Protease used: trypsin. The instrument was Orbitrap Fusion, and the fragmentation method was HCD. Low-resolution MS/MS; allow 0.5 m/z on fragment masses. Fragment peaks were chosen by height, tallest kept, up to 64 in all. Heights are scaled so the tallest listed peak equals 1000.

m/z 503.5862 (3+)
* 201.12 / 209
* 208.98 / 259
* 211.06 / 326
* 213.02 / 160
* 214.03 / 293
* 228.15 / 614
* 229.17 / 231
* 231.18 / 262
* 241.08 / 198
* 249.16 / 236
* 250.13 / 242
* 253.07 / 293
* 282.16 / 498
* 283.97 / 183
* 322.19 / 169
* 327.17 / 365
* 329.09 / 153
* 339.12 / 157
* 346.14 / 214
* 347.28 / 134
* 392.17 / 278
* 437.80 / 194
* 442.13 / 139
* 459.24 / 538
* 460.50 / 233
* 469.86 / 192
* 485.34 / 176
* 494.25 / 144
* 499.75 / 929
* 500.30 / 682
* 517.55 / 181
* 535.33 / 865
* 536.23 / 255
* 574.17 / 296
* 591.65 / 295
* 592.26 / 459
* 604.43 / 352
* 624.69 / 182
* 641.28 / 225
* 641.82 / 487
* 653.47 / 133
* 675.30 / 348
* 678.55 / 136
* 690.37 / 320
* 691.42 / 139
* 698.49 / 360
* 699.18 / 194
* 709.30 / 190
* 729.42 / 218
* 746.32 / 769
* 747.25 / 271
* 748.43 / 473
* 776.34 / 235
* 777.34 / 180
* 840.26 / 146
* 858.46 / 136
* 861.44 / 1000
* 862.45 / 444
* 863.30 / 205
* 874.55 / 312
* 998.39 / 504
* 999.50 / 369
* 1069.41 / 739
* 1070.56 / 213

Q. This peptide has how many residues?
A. The peptide has 14 residues.

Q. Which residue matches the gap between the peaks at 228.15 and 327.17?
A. Measured gap 99.02 versus residue mass 99.07: a match to valine (V).

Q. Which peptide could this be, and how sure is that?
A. LNVIAHDGDDLGNR
Estimated probability: 0.99

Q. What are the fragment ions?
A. 861.44 = y8, 499.75 = y9²⁺, 535.33 = y10²⁺, 746.32 = y7, 1069.41 = y10, 228.15 = b2, 459.24 = y4, 998.39 = y9, 592.26 = y11²⁺, 862.45 = y8+i, 999.50 = y9+i, 327.17 = b3, 698.49 = y13²⁺, 211.06 = b2-NH3, 574.17 = y5, 747.25 = y7+i, 641.28 = y12²⁺, 346.14 = y3, 1070.56 = y10+i, 329.09 = y3-NH3, 494.25 = b5-NH3